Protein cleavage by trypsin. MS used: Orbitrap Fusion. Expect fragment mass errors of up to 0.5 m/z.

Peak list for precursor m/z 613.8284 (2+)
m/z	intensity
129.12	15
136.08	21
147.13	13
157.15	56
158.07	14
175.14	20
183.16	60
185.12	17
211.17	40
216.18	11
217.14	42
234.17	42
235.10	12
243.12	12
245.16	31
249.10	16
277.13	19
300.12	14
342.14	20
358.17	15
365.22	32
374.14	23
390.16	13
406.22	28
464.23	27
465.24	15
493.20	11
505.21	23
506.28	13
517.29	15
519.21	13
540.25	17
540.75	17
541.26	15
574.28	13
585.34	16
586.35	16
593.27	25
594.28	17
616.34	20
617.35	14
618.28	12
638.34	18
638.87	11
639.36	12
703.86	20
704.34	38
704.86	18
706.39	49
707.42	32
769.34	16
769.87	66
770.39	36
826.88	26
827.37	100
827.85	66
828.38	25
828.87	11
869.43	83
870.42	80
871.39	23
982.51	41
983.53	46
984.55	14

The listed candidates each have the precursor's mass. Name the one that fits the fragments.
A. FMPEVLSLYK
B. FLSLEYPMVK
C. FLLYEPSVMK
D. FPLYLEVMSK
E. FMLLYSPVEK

D, i.e. FPLYLEVMSK. The number of matched b and y ions is 3 for A, 2 for B, 4 for C, 11 for D and 3 for E.

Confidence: very strong
Marked peaks:
mz,ion
869.43,y7
706.39,y6
234.17,y2
217.14,a2
982.51,y8
365.22,y3
245.16,b2
464.23,y4
593.27,y5
136.08,immonium Y
616.34,b5-H2O
540.25,y9++
358.17,b3
129.12,y1-H2O
147.13,y1
216.18,y2-H2O
493.20,a4